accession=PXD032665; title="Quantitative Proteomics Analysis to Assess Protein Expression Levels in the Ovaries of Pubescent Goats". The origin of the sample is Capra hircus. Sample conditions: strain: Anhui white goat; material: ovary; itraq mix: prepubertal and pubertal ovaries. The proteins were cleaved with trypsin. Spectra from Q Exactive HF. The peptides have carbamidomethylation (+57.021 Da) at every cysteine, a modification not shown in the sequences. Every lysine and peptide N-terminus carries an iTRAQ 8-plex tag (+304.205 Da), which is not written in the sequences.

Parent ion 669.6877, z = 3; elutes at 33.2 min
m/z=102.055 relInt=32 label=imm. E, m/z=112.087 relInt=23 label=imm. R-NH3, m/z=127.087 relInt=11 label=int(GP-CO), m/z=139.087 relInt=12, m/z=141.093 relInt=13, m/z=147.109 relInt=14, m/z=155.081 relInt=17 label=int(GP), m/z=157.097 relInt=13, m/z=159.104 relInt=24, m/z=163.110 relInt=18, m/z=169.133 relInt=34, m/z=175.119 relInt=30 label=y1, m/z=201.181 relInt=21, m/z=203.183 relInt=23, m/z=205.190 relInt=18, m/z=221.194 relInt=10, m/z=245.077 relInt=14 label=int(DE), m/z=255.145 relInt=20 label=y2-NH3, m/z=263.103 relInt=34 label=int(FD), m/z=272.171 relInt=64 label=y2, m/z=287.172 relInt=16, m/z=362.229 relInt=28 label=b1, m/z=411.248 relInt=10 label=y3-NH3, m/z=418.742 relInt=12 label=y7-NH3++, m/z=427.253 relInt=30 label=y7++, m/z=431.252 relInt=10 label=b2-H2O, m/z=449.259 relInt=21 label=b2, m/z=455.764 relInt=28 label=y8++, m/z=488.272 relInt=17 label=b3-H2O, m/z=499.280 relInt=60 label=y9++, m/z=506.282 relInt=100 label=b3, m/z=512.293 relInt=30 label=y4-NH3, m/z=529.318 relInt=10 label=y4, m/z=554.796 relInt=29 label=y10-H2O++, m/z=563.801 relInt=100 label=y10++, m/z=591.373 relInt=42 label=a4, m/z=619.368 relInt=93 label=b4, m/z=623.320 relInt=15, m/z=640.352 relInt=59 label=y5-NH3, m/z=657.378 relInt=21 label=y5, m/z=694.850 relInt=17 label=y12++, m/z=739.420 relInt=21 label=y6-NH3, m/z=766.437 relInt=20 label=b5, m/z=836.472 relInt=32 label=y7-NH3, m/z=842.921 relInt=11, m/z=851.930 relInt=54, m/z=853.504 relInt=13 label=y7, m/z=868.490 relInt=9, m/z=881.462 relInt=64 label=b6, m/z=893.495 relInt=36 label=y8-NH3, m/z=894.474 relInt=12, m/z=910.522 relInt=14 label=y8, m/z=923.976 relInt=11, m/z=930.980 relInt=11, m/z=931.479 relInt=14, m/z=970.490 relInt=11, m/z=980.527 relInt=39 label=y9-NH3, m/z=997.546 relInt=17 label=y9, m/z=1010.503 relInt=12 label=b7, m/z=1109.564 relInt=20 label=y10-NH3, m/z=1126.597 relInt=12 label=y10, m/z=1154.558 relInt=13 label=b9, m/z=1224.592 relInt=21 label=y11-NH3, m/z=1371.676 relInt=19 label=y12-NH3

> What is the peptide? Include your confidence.
GSGIFDESGPVQTRPR [99%]

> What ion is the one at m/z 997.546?
At m/z 997.546: y9, corresponding to the last 9 residues (SGPVQTRPR), charge 1+.

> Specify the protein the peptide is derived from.
Jupiter microtubule associated homolog 2 (A0A8C2XVN3), residues 75 to 90; it is shared, with other genes numbering 3.

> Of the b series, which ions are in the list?
b1, b2, b3, b4, b5, b6, b7 and b9.